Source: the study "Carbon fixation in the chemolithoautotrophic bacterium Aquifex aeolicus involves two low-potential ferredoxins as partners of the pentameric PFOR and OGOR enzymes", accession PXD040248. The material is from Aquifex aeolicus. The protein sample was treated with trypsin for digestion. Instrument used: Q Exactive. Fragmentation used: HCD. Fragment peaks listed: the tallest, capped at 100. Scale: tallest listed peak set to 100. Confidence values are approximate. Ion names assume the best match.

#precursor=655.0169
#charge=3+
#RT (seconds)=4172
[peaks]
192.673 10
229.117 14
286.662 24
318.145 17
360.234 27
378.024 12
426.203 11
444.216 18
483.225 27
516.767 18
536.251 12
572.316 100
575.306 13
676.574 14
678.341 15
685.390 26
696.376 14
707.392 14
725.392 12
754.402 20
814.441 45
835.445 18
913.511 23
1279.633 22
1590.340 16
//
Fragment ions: {"360.234": "y3", "572.316": "y5", "286.662": "y5(2+)", "814.441": "y7", "913.511": "y8", "707.392": "b7", "835.445": "b9", "575.306": "b12(2+)", "696.376": "b14(2+)", "516.767": "b11-H2O(2+)", "229.117": "internal-VE"}
Ranking:
#1 GGITQHIGASQVELPDGRK	90%
Calculated mass: 1962.0283 Da
Error: +0.3 ppm
Intensity explained: 57%
Cleavages seen: 6 of 18
Source protein: Translation initiation factor IF-2 (infB, O67825)
Residues: 339-357
Taxon: Aquifex aeolicus
Stretches of unproven order: G1-I7, G8-A9, S10-Q11, E13-L14, P15-D16, G17-K19